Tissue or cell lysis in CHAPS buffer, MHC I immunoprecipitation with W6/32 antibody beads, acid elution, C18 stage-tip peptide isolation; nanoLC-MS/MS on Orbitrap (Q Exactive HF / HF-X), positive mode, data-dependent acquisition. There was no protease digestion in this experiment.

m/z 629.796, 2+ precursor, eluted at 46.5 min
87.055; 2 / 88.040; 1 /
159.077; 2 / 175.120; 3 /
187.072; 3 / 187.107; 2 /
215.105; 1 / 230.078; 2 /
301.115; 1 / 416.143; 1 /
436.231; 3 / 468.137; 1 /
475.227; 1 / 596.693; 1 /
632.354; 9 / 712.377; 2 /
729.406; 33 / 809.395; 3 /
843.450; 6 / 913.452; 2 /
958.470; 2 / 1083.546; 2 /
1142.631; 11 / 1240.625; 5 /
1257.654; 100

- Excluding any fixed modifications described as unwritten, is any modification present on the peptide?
  Nope.

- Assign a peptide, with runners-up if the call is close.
  DANDNPPVFNR
Conf.: very high
Also possible: none close

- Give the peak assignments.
  immonium N = 87.055, a1 = 88.040, a2 = 159.077, y1 = 175.120, b2 = 187.072, b3 = 301.115, b4 = 416.143, y3 = 436.231, y5 = 632.354, y6-17 = 712.377, y6 = 729.406, y7 = 843.450, y8 = 958.470

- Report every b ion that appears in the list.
  b2, b3 and b4.

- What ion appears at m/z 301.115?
  The peak at m/z 301.115 belongs to b3, i.e. the first 3 residues (DAN), charge 1+.

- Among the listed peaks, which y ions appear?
  y1, y3, y5, y6, y7 and y8.

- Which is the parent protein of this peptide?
  Protocadherin gamma-B5 (PCDHGB5, Q9Y5G0), residues 234 to 244.